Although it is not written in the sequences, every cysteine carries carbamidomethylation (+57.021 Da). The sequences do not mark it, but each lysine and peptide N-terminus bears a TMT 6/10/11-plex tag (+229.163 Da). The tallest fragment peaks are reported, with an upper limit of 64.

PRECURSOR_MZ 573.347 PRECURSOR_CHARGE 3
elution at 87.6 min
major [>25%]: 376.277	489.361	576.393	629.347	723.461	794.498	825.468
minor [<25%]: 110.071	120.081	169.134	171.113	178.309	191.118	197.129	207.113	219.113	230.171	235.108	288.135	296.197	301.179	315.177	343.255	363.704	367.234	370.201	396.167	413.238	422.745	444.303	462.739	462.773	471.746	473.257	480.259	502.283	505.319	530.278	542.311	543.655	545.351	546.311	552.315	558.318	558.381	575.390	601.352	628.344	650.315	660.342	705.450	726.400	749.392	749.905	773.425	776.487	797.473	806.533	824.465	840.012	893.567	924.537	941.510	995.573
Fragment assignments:
- 376.277: y1
- 489.361: y2
- 576.393: y3
- 723.461: y4
- 794.498: y5
- 893.567: y6
- 545.351: y8²⁺
- 473.257: b2
- 530.278: b3
- 629.347: b4
- 726.400: b5
- 825.468: b6
- 924.537: b7
- 995.573: b8
- 558.381: y3-H2O
- 705.450: y4-H2O
- 776.487: y5-H2O
- 502.283: a3
- 601.352: a4
- 797.473: a6
- 169.134: internal VP-CO
- 171.113: internal VA
- 191.118: internal AF-CO
- 197.129: internal VP
- 207.113: internal FS-CO
- 219.113: internal AF
- 235.108: internal FS
- 296.197: internal VPV
- 367.234: internal PVVA
- 120.081: imm(F)
- 230.171: cleaved tag
Candidate: DQGVPVVAFSLK
Reliability: high
PTMs: only the fixed ones
Intensity explained: 76%
Precursor neutral mass: 1717.019 Da

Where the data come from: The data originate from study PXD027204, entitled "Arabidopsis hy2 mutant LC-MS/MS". The specimen is from Arabidopsis thaliana. Sample conditions: strain: Col-4; material: seedlings; genotype: wild type; medium: half-strength Murashige and Skoog, 1% sucrose, agar; fraction: 5. The proteins underwent trypsin digestion. Instrument: Orbitrap Fusion Lumos; fragmentation: HCD.